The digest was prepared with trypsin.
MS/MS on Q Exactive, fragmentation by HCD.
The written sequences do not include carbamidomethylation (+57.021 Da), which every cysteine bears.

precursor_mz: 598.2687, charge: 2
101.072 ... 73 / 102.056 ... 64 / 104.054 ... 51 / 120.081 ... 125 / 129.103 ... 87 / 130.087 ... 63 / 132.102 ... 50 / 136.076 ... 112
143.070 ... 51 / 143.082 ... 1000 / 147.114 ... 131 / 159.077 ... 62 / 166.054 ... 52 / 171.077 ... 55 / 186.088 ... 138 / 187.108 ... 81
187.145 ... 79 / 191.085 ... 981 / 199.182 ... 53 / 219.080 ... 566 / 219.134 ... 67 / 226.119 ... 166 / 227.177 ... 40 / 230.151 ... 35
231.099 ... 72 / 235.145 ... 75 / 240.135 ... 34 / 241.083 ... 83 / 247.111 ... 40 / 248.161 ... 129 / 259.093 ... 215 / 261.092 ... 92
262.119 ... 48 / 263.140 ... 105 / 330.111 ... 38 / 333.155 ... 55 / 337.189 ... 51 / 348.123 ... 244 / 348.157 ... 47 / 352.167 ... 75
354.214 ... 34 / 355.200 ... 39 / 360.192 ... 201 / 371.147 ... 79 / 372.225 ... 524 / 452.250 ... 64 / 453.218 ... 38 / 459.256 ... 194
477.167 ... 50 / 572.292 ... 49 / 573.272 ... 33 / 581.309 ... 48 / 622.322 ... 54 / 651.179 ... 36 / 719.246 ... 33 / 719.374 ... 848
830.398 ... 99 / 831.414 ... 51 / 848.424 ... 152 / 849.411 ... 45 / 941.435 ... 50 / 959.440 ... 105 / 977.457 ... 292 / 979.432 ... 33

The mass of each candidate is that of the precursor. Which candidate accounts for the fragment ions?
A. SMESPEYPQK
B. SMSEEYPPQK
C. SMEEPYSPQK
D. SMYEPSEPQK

Choice C (SMEEPYSPQK). The number of matched b and y ions is 6 for A, 4 for B, 11 for C and 4 for D.

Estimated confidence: confident
Annotation:
  147.114 y1 +K
  372.225 y3 +PQ
  459.256 y4 +S
  622.322 y5 +Y
  719.374 y6 +P
  360.192 y6²⁺
  848.424 y7 +E
  977.457 y8 +E
  219.080 b2 +SM
  348.123 b3 +E
  477.167 b4 +E
  129.103 y1-H2O
  130.087 y1-NH3
  354.214 y3-H2O
  355.200 y3-NH3
  830.398 y7-H2O
  959.440 y8-H2O
  330.111 b3-H2O
  191.085 a2
  226.119 int(PQ)
  231.099 int(EE-CO)
  241.083 int(EE-H2O)
  259.093 int(EE)
  261.092 int(ME)
  348.157 int(PYS)
  573.272 int(PYSPQ)
  101.072 immonium Q
  102.056 immonium E
  104.054 immonium M
  136.076 immonium Y